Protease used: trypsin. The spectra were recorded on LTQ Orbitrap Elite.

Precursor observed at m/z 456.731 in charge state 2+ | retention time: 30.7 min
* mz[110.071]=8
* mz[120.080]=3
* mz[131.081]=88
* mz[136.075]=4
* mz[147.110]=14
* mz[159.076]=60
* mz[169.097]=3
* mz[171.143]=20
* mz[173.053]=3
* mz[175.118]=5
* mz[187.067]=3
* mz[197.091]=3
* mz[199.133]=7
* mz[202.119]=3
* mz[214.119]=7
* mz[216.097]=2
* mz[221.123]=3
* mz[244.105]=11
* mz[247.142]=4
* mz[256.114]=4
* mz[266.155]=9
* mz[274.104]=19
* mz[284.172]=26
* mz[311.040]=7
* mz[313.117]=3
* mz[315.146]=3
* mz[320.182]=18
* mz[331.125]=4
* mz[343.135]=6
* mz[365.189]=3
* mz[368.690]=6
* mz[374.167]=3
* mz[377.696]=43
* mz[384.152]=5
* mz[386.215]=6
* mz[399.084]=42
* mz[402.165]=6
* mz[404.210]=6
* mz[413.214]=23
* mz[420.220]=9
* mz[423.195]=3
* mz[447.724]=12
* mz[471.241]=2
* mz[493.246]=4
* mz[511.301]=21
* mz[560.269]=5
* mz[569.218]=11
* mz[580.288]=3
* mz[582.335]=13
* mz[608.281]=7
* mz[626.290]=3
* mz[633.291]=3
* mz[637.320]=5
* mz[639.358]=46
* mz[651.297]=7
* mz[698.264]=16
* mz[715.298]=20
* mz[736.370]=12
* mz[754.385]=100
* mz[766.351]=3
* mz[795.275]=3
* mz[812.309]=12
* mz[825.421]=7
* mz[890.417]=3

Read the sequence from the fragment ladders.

Precursor m/z 456.731 at 2+ works out to 911.447 Da neutral mass.

Beginning at water plus a proton (19.018), read the y ions from the C-terminus:
y1 147.110: +128.092 = K
y2 284.172: +137.062 = H
y4 511.301: +227.129 = maybe A + R, or L/I + N, or Q + V; order not shown
y5 582.335: +71.034 = A
y6 639.358: +57.023 = G
y7 754.385: +115.027 = D
y8 825.421: +71.036 = A
From: last y ion; to: whole peptide (MH+); difference: 87.03 = S

b ladder, read from the N-terminal end, beginning with a proton (1.007):
b2 159.076: +158.069 = maybe A + S, or G + T; order not shown
b3 274.104: +115.028 = D
b4 331.125: +57.021 = G
b5 402.165: +71.040 = A
b(n) 766.351: +364.186 = a gap, not read here
From: last b ion; to: whole peptide (MH+ - H2O); difference: 128.09 = K

Result: SADGA[227.129 Da]HK, incomplete where a mass is shown.

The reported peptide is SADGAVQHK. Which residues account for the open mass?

VQ weighs 227.127, for the gap of 227.129.
Total: 911.446 Da calculated, 911.447 Da from the precursor.

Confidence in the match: 99%
Fragment ions: 110.071 = imm. H | 131.081 = a2 | 147.110 = y1 | 159.076 = b2 | 274.104 = b3 | 284.172 = y2 | 313.117 = b4-H2O | 320.182 = y6^2 | 331.125 = b4 | 368.690 = y7-H2O^2 | 374.167 = a5 | 377.696 = y7^2 | 384.152 = b5-H2O | 402.165 = b5 | 404.210 = y8-H2O^2 | 413.214 = y8^2 | 447.724 = prec-H2O^2 | 511.301 = y4 | 582.335 = y5 | 639.358 = y6 | 736.370 = y7-H2O | 754.385 = y7 | 766.351 = b8 | 825.421 = y8